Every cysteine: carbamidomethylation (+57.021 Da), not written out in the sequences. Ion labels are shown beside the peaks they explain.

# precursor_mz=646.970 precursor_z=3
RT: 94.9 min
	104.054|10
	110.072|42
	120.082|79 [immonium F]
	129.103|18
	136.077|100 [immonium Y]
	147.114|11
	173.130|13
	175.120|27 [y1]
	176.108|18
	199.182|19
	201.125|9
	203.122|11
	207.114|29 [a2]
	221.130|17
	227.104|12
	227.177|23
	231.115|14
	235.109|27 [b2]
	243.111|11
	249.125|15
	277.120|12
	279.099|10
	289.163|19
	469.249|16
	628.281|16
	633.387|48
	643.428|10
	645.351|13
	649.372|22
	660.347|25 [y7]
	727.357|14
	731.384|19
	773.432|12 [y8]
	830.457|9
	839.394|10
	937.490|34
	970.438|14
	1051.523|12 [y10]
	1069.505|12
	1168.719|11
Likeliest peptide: YAVYDFEYDIGGGEGKR
Reliability: strong
Alternatives: none
Mods: none
Elemental formula: C88H123N21O29
Share of listed intensity explained: 37%
Bond coverage: 5 of 16
Protein match: Cofilin (COF1, A0A1D8PMW6)
Taxon: Candida albicans
Precursor neutral mass: 1937.888 Da

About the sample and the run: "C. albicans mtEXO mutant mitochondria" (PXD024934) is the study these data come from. The sample was obtained from Candida albicans. Protein digestion was performed with trypsin. Acquired on LTQ Orbitrap Elite with HCD.